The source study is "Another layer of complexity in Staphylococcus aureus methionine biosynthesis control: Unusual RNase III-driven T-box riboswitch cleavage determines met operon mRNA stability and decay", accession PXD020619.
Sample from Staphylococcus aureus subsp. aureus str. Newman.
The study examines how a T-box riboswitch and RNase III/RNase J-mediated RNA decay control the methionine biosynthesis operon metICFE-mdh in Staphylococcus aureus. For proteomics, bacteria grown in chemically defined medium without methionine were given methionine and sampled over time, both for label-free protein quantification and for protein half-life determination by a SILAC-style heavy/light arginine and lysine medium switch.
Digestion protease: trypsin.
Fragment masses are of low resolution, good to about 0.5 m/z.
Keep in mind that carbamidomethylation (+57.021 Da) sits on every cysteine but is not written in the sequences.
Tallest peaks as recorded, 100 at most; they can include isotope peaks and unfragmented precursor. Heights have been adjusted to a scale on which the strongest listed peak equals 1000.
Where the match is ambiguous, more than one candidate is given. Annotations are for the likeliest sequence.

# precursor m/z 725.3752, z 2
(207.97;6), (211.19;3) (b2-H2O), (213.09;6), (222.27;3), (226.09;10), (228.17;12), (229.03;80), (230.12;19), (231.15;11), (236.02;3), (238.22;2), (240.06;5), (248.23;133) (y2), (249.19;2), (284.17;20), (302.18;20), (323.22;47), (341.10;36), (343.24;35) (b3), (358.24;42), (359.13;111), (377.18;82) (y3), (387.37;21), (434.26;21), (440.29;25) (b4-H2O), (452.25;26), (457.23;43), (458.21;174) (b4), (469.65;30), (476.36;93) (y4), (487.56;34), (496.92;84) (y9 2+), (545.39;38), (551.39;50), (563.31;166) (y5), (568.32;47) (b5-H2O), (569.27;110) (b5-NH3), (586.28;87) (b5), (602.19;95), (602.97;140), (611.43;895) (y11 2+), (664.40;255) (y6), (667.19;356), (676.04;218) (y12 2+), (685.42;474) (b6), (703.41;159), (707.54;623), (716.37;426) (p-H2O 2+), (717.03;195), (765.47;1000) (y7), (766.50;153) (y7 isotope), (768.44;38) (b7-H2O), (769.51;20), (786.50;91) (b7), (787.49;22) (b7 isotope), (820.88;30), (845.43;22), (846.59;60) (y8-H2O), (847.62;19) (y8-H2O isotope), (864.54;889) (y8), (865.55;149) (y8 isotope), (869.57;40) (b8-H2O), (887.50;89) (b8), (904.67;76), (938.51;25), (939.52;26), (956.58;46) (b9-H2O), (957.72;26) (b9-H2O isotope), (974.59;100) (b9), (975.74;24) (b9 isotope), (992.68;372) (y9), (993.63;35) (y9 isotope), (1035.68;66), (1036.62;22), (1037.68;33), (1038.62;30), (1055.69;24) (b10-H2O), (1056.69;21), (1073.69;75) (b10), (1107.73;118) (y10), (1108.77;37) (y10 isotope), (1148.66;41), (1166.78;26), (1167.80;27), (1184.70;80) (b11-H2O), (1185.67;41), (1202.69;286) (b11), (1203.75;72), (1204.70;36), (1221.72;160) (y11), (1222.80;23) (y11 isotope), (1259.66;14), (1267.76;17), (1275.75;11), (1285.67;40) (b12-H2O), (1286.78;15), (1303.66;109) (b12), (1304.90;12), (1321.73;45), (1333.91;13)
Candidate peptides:
1) VENDKVTTSVETK - 99%
Elemental formula: C60H104N16O25 | Theoretical neutral mass: 1448.7359 Da | Error: -0.0 ppm | Matched intensity: 71% | Protein: Lytic regulatory protein (NWMN_2051, A0A0H3KE71) | Location: 324-336 | Protein's organism: Staphylococcus aureus | Order not shown by the fragments: none